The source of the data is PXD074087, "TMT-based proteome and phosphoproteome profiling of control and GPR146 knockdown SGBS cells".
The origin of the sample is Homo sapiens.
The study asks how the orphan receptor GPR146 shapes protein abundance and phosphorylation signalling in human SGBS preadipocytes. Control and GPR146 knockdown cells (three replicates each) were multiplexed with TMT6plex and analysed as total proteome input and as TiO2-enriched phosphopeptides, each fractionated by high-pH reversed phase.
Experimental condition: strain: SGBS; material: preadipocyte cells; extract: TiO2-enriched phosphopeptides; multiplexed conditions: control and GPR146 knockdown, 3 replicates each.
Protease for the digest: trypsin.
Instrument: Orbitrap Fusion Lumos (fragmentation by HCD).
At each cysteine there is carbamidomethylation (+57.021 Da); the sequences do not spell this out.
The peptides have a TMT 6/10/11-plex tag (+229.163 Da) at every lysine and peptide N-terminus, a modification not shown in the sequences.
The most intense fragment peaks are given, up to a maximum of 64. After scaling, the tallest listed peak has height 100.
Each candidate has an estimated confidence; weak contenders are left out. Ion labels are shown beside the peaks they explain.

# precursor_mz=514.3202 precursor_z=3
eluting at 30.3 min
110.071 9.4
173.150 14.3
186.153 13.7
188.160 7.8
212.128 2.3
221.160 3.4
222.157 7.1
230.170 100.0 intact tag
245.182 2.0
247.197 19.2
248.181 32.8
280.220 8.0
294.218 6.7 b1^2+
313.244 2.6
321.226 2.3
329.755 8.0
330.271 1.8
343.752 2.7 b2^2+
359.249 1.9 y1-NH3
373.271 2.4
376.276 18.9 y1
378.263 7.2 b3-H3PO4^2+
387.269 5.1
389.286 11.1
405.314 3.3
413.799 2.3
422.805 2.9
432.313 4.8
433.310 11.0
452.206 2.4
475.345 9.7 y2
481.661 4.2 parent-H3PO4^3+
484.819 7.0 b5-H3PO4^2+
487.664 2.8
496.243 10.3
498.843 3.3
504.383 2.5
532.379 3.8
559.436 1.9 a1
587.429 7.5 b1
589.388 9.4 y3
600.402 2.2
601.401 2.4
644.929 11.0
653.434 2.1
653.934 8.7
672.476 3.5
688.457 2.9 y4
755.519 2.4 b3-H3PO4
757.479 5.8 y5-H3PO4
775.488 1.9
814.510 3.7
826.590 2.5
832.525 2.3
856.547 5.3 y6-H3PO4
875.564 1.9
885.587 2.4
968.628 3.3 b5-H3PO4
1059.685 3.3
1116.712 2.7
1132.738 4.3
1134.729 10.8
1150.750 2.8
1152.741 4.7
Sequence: KVS(ph)VNVK
Match probability: 99%
Also possible: n/a
Mods: phosphorylation on S3 | Formula: C58[13C]12H125N13[15N]3O19P | Monoisotopic mass: 1539.9358 Da | Mass error: +1.9 ppm | Intensity explained: 42% | Cleavages seen: 6 of 6 | Residues whose order the peaks leave open: none